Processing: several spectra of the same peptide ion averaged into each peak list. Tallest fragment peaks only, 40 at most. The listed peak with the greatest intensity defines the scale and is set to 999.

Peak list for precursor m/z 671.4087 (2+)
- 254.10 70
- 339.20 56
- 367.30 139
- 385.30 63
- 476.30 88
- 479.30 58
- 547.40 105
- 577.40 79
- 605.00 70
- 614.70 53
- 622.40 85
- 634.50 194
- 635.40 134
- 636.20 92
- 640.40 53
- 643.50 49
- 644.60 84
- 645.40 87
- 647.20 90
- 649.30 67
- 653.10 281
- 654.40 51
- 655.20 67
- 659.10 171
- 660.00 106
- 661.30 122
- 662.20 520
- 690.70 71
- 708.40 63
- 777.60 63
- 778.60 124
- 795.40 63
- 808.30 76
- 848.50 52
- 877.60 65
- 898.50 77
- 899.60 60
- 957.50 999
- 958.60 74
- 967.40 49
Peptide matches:
1) GLTLPLISATLSR, fairly confident
Formula: C60H108N16O18; Calculated mass: 1340.8028 Da; Intensity explained: 52%; Cleavages seen: 4 of 12; Protein's organism: Schizosaccharomyces pombe
Assignments:
mz,ion
957.50,y9
662.20,precursor-H2O^2
634.50,y6
367.30,b4-H2O
547.40,y5
476.30,y4
958.60,y9+i
254.10,b3-H2O
708.40,b7
385.30,b4
795.40,b8
777.60,b8-H2O
479.30,y9^2
848.50,b9-H2O

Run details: In terms of species, the sample is from Schizosaccharomyces pombe. For these spectra the fragmentation method was CID. MS2 resolution: low (0.5 m/z tolerance).